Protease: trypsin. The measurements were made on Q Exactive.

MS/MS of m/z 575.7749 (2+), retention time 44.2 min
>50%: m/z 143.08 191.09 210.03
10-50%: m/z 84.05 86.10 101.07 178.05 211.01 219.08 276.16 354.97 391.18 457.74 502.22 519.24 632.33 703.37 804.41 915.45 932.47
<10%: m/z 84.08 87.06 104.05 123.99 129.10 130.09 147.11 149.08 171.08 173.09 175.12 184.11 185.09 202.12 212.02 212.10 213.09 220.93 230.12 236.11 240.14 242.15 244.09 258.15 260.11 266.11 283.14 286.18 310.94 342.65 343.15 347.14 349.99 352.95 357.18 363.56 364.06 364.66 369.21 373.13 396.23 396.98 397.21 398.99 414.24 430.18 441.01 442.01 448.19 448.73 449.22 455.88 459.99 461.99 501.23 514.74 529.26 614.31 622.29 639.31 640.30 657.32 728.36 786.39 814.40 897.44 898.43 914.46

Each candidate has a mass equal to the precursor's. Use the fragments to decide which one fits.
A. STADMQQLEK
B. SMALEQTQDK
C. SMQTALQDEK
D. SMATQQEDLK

Choice C (SMQTALQDEK).

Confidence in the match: 0.99
Identified fragments: 84.05 [immonium E-H2O], 84.08 [immonium K-NH3], 86.10 [immonium L/I], 101.07 [immonium Q], 104.05 [immonium M], 129.10 [y1-H2O], 130.09 [y1-NH3], 147.11 [y1], 173.09 [internal-TA], 191.09 [a2], 202.12 [internal-QT-CO], 212.10 [internal-QT-H2O], 219.08 [b2], 230.12 [internal-QT], 242.15 [internal-LQ], 244.09 [internal-QD], 258.15 [y2-H2O], 260.11 [internal-MQ], 276.16 [y2], 286.18 [internal-TAL], 347.14 [b3], 357.18 [internal-LQD], 391.18 [y3], 414.24 [internal-QTAL], 430.18 [b4-H2O], 448.19 [b4], 457.74 [y8-H2O++], 501.23 [y4-H2O], 502.22 [y4-NH3], 519.24 [y4], 614.31 [b6-H2O], 632.33 [y5], 703.37 [y6], 804.41 [y7], 914.46 [y8-H2O], 915.45 [y8-NH3], 932.47 [y8]